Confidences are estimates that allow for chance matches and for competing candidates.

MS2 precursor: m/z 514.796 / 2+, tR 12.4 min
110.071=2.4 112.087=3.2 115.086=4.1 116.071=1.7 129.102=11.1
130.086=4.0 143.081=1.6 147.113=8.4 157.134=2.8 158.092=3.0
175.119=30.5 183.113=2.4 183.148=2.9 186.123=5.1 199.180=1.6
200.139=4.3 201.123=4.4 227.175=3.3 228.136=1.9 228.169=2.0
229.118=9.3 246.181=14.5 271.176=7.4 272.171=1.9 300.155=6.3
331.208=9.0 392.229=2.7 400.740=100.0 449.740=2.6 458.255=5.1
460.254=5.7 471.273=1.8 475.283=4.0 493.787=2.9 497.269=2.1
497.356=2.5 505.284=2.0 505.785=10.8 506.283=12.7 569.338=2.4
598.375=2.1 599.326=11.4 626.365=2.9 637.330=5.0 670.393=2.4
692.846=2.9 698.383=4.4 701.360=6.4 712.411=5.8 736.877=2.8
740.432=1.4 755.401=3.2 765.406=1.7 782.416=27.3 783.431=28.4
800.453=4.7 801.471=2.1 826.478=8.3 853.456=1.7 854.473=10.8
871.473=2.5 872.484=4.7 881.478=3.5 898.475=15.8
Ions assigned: 175.12 [y1], 331.21 [y3], 460.25 [y4], 400.74 [y7(2+)], 458.26 [y8(2+)], 229.12 [b2], 300.16 [b3], 569.34 [b5], 698.38 [b6], 755.40 [b7], 854.47 [b8], 158.09 [y1-NH3], 599.33 [y5-NH3], 712.41 [y6-NH3], 392.23 [y7-NH3(2+)], 898.48 [y8-NH3], 449.74 [y8-NH3(2+)], 201.12 [a2], 670.39 [a6], 826.48 [a8], 505.79 [p-H2O(2+)], 506.28 [p-NH3(2+)], 112.09 [immonium R-NH3]
Shortlist:
1. LDAIREGVR: 0.99
Modifications: none; Share of listed intensity explained: 58%; Bonds covered: 7 of 8; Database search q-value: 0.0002; Taxon: Akkermansia muciniphila; Order not fixed by the main ion series: I4-R5

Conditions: Sample origin: Akkermansia muciniphila ATCC BAA-835. Recorded for this sample: strain: MucT (ATCC BAA-835); material: cells; medium: basal medium; treatment: vehicle control; time: 12 h. Cleaved with trypsin. Recorded with HCD fragmentation (instrument: Orbitrap Exploris 480).